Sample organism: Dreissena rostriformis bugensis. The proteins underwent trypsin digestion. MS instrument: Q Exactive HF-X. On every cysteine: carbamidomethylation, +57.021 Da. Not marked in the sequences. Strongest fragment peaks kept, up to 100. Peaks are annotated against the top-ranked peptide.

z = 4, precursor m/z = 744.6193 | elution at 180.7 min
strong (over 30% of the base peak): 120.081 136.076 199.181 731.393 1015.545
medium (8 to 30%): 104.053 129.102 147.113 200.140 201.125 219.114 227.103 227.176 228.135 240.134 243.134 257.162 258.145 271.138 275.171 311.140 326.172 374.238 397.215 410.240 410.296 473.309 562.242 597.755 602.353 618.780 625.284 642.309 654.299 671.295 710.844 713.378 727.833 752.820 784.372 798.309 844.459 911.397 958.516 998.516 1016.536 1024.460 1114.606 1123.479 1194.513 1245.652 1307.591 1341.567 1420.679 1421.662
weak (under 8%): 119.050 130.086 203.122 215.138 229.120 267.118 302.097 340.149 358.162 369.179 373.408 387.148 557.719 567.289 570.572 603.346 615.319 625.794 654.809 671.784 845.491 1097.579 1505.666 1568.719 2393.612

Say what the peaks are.
104.053 M immonium
120.081 F immonium
129.102 y(1)-H2O
130.086 y(1)-NH3
136.076 Y immonium
147.113 y(1)
199.181 a(2)
200.140 int NI-CO
201.125 int LD-CO
215.138 int IE-CO
219.114 int AF
227.103 int PE
227.176 b(2)
228.135 int NI
229.120 int LD
243.134 int IE
257.162 y(2)-H2O
258.145 y(2)-NH3
271.138 int VGN
275.171 y(2)
302.097 int DGE
311.140 int FY
326.172 int PEV
340.149 int EEV-H2O
358.162 int EEV
374.238 y(3)
473.309 y(4)
602.353 y(5)
625.794 b(11)^2
710.844 b(13)^2
713.378 y(6)-H2O
731.393 y(6)
784.372 b(14)^2
911.397 b(8)
958.516 y(8)
998.516 y(9)-NH3
1015.545 y(9)
1097.579 y(10)-NH3
1114.606 y(10)
1245.652 y(11)
1420.679 b(13)

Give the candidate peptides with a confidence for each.
ILDGEMDHIPEVAFYMVGNIEEVVQK 99%

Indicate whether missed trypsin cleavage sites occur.
None.

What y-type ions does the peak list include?
y1, y2, y3, y4, y5, y6, y8, y9, y10 and y11.